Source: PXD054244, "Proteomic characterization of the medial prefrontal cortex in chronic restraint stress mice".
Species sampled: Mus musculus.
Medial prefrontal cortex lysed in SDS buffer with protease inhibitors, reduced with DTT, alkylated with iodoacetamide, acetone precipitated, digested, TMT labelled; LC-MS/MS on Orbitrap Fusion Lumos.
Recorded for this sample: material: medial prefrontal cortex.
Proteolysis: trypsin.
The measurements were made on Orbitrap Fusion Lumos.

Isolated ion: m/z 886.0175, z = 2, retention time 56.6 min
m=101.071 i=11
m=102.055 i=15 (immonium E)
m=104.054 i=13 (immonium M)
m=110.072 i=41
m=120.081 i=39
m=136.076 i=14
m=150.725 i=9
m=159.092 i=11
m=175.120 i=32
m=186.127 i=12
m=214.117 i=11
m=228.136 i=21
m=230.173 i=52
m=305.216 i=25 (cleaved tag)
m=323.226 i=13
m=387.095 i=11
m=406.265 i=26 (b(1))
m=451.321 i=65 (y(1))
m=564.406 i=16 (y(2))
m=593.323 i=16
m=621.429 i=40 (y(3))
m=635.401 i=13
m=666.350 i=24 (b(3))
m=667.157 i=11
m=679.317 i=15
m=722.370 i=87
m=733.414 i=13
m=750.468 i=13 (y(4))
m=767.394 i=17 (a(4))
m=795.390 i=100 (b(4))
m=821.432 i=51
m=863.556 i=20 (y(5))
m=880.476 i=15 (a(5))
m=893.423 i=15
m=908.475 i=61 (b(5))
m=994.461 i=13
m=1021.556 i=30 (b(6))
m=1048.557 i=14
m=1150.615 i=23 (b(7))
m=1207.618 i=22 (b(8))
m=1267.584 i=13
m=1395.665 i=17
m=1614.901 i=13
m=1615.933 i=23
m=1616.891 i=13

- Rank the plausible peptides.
  (+304.21)-TMEEILEGLK(+304.21) (very high)
Looks chimeric with: (+304.21)-SSNEVLNVIQGNTTVDELMMR, charge 3, m/z 885.46; its peaks: y(1) 175.12, b(3) 593.32, b(4) 722.37, b(5) 821.43, y(7) 893.42, b(7) 1048.56